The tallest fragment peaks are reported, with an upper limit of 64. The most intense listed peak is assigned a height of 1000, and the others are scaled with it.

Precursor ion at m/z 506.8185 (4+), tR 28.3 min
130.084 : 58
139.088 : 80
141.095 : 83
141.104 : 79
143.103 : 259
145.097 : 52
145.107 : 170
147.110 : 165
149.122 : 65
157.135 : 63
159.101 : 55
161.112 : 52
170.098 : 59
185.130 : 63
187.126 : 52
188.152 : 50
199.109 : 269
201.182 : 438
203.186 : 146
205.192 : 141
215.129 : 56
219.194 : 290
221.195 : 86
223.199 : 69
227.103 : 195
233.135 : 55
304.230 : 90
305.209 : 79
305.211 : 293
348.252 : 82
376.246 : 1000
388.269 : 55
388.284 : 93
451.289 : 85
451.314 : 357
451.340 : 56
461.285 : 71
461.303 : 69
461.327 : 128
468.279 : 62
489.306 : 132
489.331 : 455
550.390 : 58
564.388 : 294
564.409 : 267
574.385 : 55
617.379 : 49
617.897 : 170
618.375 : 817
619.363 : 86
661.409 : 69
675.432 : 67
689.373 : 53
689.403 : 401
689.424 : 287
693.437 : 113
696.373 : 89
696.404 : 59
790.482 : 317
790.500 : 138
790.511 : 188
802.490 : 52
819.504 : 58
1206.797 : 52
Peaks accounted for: 305.21: cleaved tag; 348.25: a1; 376.25: b1; 451.31: y1; 461.33: a2; 489.33: b2; 564.41: y2; 617.90: b6^2+; 618.38: b3; 675.43: y3-H2O; 689.42: b4; 693.44: y3; 790.50: y4; 802.49: b5
ID: [iTRAQ8plex]-ALEALK[iTRAQ8plex]PELK[iTRAQ8plex]
Confidence in the match: very high, 99%
Mods: an iTRAQ 8-plex tag on the N-terminus, an iTRAQ 8-plex tag on K6 and an iTRAQ 8-plex tag on K10
Elemental formula: C72[13C]21H162N21[15N]3O24
Monoisotopic mass: 2023.2809 Da
Precursor error: -17.8 ppm
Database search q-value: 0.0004
Neutral mass: 2023.245 Da
Residues the ladder does not order: none

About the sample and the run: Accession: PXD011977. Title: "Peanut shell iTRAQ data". The biological source of the sample is Arachis hypogaea. The sample: run type: fraction series; material: shell; extract: high-pH reversed-phase peptide fraction; itraq channels: mixed treatment conditions. The peptides come from proteins digested with trypsin. Measured on TripleTOF 5600.